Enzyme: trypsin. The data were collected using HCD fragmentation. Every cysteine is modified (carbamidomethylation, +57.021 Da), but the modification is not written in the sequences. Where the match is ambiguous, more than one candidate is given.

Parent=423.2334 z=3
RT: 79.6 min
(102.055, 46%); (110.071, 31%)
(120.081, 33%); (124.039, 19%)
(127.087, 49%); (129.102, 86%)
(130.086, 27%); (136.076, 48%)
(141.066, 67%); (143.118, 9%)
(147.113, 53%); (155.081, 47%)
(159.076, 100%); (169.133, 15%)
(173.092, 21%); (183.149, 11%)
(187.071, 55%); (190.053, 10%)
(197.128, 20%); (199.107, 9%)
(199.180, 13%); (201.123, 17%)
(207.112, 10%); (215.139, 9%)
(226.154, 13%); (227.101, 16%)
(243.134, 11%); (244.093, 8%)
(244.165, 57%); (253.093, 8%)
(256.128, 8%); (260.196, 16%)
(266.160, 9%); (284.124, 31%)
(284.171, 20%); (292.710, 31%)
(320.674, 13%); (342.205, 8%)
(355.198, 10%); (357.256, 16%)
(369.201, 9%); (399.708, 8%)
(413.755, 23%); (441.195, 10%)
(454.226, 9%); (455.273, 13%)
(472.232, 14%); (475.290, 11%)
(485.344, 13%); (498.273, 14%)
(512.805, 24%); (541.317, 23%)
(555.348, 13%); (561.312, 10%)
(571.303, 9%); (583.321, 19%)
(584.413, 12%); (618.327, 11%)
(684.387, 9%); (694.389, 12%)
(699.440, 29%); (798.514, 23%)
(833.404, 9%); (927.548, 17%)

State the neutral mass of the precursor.
First m/z − 1.00728, then × 3: 1266.678 Da.

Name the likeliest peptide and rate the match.
GEGPEVDVKLPK
Probability correct: 99%

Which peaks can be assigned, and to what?
102.055 = Imm-E, 129.102 = y(1)-H2O, 130.086 = y(1)-NH3, 147.113 = y(1), 159.076 = a(2), 187.071 = b(2), 226.154 = y(2)-H2O, 244.093 = b(3), 244.165 = y(2), 284.124 = int EGP, 292.710 = y(5)^2+, 342.205 = y(9)^3+, 441.195 = int PEVD, 455.273 = y(8)-H2O^2+, 485.344 = y(4), 512.805 = y(9)^2+, 541.317 = y(10)^2+, 584.413 = y(5), 699.440 = y(6), 798.514 = y(7), 927.548 = y(8)